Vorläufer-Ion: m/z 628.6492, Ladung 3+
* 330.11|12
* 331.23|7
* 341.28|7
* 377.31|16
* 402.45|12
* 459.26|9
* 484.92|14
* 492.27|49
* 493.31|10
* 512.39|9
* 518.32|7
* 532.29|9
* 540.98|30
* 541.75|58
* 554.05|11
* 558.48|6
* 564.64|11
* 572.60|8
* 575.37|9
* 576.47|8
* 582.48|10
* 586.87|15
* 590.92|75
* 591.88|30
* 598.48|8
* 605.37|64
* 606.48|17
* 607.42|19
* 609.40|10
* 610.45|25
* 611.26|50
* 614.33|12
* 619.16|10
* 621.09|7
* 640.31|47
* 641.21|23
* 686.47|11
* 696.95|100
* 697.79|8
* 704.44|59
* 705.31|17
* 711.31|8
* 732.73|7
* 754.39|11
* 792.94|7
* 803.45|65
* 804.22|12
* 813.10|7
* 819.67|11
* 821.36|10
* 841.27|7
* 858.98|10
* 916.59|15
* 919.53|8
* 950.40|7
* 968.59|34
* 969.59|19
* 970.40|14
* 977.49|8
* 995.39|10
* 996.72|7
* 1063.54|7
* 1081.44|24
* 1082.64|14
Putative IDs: {"M(ox)VEAASSEFIVVIDETK": 0.99}
Mods: oxidation on M1
Explained intensity: 57%
Cleavages seen: 9 of 16
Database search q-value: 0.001
Protein: ribose-5-phosphate isomerase (KP509_16G077200, A0A8T2T4B2)
Taxon: Ceratopteris richardii
Observed mass: 1882.926 Da
Fragment ions: 377.31 (y3+) | 402.45 (y7++ or b8-H2O++) | 459.26 (y8++) | 484.92 (b9++) | 492.27 (y4+) | 493.31 (y4+ iso1) | 518.32 (b5+) | 532.29 (y9++ or b10-H2O++) | 590.92 (b11++) | 605.37 (y5+) | 606.48 (y5+ iso1) | 640.31 (y11++ or b12++) | 686.47 (y6-H2O+) | 696.95 (b13++) | 704.44 (y6+) | 705.31 (y6+ iso1) | 754.39 (b14++) | 803.45 (y7+) | 819.67 (y15++) | 821.36 (b8+) | 916.59 (y8+) | 950.40 (b9-H2O+) | 968.59 (b9+) | 969.59 (b9+ iso1) | 1081.44 (b10+)

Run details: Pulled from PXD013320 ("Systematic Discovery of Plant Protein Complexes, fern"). Taxon: Ceratopteris richardii. The sample: run type: fraction series; material: frond extract; extract: native extract, size exclusion chromatography. Peptides were generated by digestion with trypsin. Acquisition instrument: Orbitrap Fusion. Fragment m/z values are accurate only to about 0.5.